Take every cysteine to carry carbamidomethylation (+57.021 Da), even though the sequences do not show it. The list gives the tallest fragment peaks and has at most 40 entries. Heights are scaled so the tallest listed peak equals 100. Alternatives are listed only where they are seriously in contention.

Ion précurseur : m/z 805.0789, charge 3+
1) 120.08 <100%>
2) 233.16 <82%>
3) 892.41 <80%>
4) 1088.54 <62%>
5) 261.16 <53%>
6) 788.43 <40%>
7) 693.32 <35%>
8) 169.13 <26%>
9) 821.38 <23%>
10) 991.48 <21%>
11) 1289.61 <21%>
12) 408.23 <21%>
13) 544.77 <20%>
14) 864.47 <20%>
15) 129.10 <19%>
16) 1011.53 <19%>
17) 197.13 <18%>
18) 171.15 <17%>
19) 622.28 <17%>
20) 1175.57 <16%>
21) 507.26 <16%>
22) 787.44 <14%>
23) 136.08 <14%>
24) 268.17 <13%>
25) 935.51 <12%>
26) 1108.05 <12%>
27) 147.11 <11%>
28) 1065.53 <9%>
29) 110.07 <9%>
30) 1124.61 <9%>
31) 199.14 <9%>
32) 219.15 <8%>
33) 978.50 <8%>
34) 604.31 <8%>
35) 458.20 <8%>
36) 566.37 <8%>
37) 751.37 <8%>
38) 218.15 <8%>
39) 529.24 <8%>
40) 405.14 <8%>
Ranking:
  FLFVDKNFINSPVAQADW[Dioxidation]AAK (confidence 90%)
Modified residues: dioxidation on W18 | Formula: C113H165N27O32 | Error: +1.4 ppm | Bond coverage: 15 of 20 | Organism: Homo sapiens
Assignments:
y1+ 147.11
y2+ 218.15
y4+ 507.26
y5+ 622.28
y6+ 693.32
y7+ 821.38
y8+ 892.41
y9+ 991.48
y10+ 1088.54
y10++ 544.77
y11+ 1175.57
y12+ 1289.61
b2+ 261.16
b3+ 408.23
b7+ 864.47
b8+ 1011.53
b9+ 1124.61
y1-H2O+ 129.10
b5-H2O+ 604.31
a2+ 233.16
internal PV-CO 169.13
internal PV 197.13
internal PVA 268.17
internal ADW[Dioxidation] 405.14
Imm-F 120.08

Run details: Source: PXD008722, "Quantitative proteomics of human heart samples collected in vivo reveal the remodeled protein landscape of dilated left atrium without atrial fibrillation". Sample source (organism): Homo sapiens. Recorded for this sample: material: right atrium biopsy; clinical group: mitral valve regurgitation; fraction: 6. Protease: trypsin. The instrument was Q Exactive, and the fragmentation method was HCD.